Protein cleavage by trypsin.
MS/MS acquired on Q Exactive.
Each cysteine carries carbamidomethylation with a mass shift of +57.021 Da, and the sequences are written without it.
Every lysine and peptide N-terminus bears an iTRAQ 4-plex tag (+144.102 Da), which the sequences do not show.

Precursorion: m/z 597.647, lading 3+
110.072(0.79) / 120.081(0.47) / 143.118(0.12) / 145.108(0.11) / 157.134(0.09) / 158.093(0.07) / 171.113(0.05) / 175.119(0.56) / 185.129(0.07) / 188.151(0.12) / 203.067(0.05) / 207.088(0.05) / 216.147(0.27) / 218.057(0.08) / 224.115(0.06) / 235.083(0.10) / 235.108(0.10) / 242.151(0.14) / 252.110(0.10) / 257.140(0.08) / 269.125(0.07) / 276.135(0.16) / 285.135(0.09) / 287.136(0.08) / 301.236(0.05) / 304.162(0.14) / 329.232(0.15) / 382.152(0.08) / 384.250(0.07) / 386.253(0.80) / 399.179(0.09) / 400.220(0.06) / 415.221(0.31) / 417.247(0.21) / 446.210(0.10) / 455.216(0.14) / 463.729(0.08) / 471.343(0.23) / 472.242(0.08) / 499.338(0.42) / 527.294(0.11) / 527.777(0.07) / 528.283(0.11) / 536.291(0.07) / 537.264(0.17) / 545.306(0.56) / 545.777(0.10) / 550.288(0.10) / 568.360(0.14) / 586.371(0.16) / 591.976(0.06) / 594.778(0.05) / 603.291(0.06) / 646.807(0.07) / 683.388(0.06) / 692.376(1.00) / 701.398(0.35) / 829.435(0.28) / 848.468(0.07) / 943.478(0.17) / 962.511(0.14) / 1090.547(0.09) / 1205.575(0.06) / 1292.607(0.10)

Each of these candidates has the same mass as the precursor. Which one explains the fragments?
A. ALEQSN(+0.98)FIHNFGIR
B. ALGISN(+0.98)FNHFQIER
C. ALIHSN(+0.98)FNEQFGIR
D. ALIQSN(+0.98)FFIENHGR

B
Count of matched b and y ions: 3 for A, 24 for B, 3 for C and 3 for D.

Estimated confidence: 0.99
Peak labels: 110.072: immonium H | 120.081: immonium F | 143.118: LG-CO internal | 158.093: y(1)-NH3 | 171.113: LG internal | 175.119: y(1) | 188.151: a(1) | 203.067: SN(+0.98) internal | 216.147: b(1) | 224.115: NH-CO internal | 242.151: QI internal | 252.110: NH internal | 257.140: HF-CO internal | 276.135: FQ internal | 285.135: HF internal | 287.136: y(2)-NH3 | 301.236: a(2) | 304.162: y(2) | 329.232: b(2) | 386.253: b(3) | 399.179: FNH internal | 400.220: y(3)-NH3 | 415.221: y(6)++ | 417.247: y(3) | 463.729: y(7)-NH3++ | 471.343: a(4) | 472.242: y(7)++ | 499.338: b(4) | 527.294: y(4)-H2O | 528.283: y(4)-NH3 | 537.264: y(8)-NH3++ | 545.306: y(4) | 545.777: y(8)++ | 550.288: b(9)++ | 568.360: b(5)-H2O | 586.371: b(5) | 591.976: prec-NH3+++ | 594.778: y(9)-NH3++ | 603.291: y(9)++ | 646.807: y(10)++ | 683.388: b(6)-H2O | 692.376: y(5) | 701.398: b(6) | 829.435: y(6) | 848.468: b(7) | 943.478: y(7) | 962.511: b(8) | 1090.547: y(8) | 1205.575: y(9) | 1292.607: y(10)